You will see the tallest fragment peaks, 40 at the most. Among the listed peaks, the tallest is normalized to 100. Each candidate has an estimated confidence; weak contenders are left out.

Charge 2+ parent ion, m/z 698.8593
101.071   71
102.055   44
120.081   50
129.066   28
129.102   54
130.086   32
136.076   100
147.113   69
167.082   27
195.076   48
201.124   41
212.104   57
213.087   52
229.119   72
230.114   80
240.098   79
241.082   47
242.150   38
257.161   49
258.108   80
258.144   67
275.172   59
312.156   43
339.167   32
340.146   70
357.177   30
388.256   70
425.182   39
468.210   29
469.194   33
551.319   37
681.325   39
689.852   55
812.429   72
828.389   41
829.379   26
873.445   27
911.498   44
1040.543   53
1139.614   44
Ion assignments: {"147.113": "y1 +K", "275.172": "y2 +Q", "388.256": "y3 +L", "551.319": "y4 +Y", "812.429": "y6 +NF", "911.498": "y7 +V", "1040.543": "y8 +E", "1139.614": "y9 +V", "258.108": "b2 +QE", "357.177": "b3 +V", "129.102": "y1-H2O", "130.086": "y1-NH3", "257.161": "y2-H2O", "258.144": "y2-NH3", "240.098": "b2-H2O", "241.082": "b2-NH3", "339.167": "b3-H2O", "340.146": "b3-NH3", "468.210": "b4-H2O", "469.194": "b4-NH3", "681.325": "b6-H2O", "828.389": "b7-H2O", "829.379": "b7-NH3", "101.071": "a1", "230.114": "a2", "689.852": "p-H2O++", "201.124": "internal-EV-CO", "229.119": "internal-EV", "242.150": "internal-LQ", "425.182": "internal-NFY", "102.055": "imm(E)", "120.081": "imm(F)", "136.076": "imm(Y)"}
Possible sequences: {"QEVEVNFYLQK": "99%"}
Chemical formula: C64H97N15O20 | Monoisotopic mass: 1395.7034 Da | Observed mass: 1395.704 Da

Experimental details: Proteolysis was carried out with trypsin. Spectra were acquired by HCD fragmentation; the instrument was Q Exactive HF.